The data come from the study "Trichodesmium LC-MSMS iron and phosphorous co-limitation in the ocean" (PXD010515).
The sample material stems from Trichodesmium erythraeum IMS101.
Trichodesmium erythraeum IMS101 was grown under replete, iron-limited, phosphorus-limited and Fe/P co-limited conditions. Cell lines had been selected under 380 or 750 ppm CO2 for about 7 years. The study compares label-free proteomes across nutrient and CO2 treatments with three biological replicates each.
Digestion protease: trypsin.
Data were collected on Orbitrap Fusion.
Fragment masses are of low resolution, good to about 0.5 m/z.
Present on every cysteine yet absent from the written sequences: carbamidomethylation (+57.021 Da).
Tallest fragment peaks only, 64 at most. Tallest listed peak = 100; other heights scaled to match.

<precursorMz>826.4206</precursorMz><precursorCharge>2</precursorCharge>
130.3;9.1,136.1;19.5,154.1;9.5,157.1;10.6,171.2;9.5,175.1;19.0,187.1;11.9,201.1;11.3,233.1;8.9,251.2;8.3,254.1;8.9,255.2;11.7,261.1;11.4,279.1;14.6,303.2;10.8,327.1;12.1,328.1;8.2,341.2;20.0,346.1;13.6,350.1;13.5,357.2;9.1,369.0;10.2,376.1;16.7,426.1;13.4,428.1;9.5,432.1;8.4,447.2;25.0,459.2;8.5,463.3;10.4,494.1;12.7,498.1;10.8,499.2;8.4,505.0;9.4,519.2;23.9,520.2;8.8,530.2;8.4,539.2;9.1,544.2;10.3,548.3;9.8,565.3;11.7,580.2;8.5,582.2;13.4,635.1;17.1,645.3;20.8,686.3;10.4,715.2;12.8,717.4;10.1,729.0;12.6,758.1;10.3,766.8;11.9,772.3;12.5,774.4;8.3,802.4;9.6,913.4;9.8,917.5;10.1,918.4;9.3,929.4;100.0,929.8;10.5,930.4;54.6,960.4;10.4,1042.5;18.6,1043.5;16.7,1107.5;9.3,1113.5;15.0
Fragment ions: 175.1 is y1 +R, 303.2 is y2 +Q, 432.1 is y3 +E, 519.2 is y4 +S, 929.4 is y8, 1042.5 is y9 +I, 1113.5 is y10 +A, 279.1 is b2 +YD, 426.1 is b3 +F, 539.2 is b4 +L, 157.1 is y1-H2O, 261.1 is b2-H2O, 802.4 is b7-H2O, 251.2 is a2, 582.2 is a5, 520.2 is y4 M+1
Candidate: YDFLAIPVVDSEQR
Conf.: 0.99
Could also be: none close
Mods: none | Error: +0.8 ppm | Intensity explained: 33% | Bonds covered: 9 of 13 | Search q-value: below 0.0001 | Source protein: Magnesium transporter MgtE (Tery_2352, Q112K2) | Residues the ladder does not order: Y1-D2, P7-D10